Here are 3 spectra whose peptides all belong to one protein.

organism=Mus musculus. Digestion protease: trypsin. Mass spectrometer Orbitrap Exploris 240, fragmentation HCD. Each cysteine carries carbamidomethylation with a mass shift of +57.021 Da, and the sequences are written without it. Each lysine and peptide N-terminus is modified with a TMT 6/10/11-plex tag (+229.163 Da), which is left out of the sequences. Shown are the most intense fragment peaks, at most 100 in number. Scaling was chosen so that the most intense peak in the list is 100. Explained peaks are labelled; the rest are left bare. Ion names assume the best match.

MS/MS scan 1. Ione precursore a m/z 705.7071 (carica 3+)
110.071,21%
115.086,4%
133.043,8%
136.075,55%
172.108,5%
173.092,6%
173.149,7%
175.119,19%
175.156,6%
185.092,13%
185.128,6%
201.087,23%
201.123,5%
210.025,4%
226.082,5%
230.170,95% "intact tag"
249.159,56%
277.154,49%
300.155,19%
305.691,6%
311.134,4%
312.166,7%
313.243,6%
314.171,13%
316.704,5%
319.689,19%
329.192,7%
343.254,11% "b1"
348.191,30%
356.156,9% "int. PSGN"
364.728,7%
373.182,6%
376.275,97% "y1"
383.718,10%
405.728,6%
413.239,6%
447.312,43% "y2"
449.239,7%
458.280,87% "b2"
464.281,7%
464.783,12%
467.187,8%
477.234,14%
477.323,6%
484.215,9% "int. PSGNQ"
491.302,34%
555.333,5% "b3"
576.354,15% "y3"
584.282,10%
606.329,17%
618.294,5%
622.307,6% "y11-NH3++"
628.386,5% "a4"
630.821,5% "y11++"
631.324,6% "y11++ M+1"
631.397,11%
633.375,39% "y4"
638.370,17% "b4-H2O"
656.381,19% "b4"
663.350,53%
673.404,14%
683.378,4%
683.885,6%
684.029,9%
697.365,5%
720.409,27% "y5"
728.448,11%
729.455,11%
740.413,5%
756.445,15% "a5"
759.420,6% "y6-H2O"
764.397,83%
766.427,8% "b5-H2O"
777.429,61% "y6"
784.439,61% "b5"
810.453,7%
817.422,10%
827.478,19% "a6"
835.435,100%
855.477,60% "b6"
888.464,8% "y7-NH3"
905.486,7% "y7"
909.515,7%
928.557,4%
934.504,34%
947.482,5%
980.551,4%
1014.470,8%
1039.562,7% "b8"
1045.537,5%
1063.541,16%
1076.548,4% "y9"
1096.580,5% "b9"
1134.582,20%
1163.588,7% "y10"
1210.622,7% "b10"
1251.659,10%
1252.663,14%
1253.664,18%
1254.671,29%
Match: LDPTQAPSGNQGSGEAK 0.99

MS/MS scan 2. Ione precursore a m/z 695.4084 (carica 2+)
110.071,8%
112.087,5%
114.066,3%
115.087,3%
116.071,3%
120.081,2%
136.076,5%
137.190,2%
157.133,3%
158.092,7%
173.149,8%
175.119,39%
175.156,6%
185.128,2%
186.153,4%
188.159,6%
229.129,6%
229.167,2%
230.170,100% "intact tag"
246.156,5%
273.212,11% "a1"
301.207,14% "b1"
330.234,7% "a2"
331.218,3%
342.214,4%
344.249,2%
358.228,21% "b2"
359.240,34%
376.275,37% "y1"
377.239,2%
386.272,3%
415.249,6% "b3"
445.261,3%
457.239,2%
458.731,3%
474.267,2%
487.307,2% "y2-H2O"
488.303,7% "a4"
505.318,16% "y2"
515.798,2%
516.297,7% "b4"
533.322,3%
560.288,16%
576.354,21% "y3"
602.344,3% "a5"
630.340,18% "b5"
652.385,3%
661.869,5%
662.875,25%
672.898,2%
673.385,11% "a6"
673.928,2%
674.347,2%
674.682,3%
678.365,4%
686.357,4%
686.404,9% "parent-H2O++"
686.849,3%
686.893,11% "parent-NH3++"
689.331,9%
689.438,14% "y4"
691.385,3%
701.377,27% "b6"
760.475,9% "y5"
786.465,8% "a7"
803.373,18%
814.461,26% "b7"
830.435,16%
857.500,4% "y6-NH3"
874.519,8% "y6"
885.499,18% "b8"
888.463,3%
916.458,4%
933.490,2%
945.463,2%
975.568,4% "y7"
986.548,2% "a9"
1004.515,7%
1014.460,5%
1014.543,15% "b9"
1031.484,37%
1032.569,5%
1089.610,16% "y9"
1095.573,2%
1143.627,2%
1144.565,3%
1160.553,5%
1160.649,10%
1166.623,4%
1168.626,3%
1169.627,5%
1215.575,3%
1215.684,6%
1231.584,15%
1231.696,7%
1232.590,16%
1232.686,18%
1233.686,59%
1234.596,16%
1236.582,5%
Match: AGGTNALAEK 0.99

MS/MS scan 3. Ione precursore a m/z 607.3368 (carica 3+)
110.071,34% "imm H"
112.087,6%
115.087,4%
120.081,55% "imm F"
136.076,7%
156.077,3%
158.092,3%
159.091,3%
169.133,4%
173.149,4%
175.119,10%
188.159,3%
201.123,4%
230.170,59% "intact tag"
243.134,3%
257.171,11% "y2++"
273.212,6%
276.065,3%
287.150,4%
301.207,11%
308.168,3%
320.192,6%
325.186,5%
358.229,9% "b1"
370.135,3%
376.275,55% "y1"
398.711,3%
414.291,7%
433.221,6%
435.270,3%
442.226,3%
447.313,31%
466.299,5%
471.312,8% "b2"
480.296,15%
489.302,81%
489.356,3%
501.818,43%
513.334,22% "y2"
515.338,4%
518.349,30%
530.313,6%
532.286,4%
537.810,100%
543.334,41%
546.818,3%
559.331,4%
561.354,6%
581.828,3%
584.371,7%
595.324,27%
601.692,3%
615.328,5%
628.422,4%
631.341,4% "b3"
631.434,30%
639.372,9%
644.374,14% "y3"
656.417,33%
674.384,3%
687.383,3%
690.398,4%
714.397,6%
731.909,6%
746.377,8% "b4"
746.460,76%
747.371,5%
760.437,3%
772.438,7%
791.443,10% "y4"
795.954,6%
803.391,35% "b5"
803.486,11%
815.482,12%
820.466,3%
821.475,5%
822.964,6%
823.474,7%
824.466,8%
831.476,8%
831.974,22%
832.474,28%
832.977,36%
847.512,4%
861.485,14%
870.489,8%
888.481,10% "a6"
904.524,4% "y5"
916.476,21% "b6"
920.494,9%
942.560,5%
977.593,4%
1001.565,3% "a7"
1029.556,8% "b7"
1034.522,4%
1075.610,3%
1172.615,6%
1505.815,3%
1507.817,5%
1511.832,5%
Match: QICDGILFMHK 0.99

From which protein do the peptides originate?
Myosin light chain kinase 2, skeletal/cardiac muscle (Mylk2, Q8VCR8).

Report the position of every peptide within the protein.
LDPTQAPSGNQGSGEAK (129-145), AGGTNALAEK (211-220), QICDGILFMHK (406-416).

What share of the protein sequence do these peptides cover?
Together they cover 38 out of 613 residues (6%).